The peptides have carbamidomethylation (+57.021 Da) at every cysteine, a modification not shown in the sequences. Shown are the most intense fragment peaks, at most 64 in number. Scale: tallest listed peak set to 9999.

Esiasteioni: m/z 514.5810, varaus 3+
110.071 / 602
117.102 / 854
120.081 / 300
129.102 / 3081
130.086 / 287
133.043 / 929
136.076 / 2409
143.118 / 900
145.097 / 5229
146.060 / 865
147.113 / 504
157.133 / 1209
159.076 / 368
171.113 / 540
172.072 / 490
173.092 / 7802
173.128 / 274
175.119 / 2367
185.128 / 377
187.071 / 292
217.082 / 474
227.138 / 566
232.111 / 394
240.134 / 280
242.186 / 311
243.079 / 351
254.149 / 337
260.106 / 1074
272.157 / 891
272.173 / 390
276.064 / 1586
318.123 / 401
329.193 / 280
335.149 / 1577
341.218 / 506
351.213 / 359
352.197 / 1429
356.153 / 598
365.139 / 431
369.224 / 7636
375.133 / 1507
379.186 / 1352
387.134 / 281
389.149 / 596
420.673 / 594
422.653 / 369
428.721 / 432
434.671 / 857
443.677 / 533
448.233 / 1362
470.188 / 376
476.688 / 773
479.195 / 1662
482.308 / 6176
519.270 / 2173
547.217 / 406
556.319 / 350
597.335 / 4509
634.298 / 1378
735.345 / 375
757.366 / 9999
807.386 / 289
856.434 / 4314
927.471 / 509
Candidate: IKETYGDTDAICR [0.90]
Elemental formula: C64H104N18O24S; Intensity explained: 15%; Backbone bonds with an ion: 7 of 12; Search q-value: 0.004; Taxon: Bos taurus; Neutral mass: 1540.721 Da; Order not fixed by the main ion series: I1-K2, E3-D7
Fragment annotation: 133.043 imm C(cam), 136.076 imm Y, 175.119 y_1, 242.186 b_2, 318.123 y_2-17, 335.149 y_2, 448.233 y_3, 519.270 y_4, 634.298 y_5, 735.345 y_6, 807.386 b_7
Probably mixed in: TAVCDIPPR (2+, m/z 514.76): 173.092 b_2, 272.173 y_2, 369.224 y_3, 482.308 y_4, 547.217 b_5, 597.335 y_5, 757.366 y_6, 856.434 y_7, 927.471 y_8

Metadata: The sample was sourced from Bos taurus. Conditions of this sample: material: rod outer segment membranes. Proteolysis was carried out with trypsin. Instrument: Orbitrap Exploris 480, HCD.